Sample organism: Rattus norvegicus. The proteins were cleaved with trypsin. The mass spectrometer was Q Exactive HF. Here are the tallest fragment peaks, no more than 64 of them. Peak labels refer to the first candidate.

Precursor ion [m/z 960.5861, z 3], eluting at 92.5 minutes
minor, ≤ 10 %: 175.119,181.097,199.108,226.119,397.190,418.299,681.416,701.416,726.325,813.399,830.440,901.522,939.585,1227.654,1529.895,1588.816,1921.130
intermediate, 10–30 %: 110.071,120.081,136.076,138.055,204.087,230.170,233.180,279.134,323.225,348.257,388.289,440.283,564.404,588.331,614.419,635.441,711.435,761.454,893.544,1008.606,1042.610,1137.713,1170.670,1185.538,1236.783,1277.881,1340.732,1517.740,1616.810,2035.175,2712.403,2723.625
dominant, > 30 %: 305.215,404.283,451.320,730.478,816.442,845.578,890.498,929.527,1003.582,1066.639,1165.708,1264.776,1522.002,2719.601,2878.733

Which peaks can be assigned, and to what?
ion	m/z
imm. F	120.081
cleaved tag	305.215
y1	451.320
y2	564.404
b3	588.331
y3	635.441
b4	701.416
b5	816.442
y5	845.578
b6	929.527
b7	1042.610
y15-H2O^2	1137.713
b8	1170.670
y6	1277.881
b10-H2O	1340.732
y8	1522.002
b13	2035.175

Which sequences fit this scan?
[+304.2071]-PADLDLIQSTPFK[+304.2071]PLALK[+304.2071]
Estimated probability: 0.99
Other candidates: none close

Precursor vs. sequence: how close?
m/z (calc) = 960.5857; error = +0.4 ppm.

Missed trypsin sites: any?
There are none.

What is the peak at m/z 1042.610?
m/z 1042.610, ion b7, the first 7 residues (PADLDLI), charge 1+.

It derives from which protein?
Mitochondrial fission factor (Mff, Q4KM98), residues 71 to 88; the same sequence is also encoded elsewhere (other genes: 1).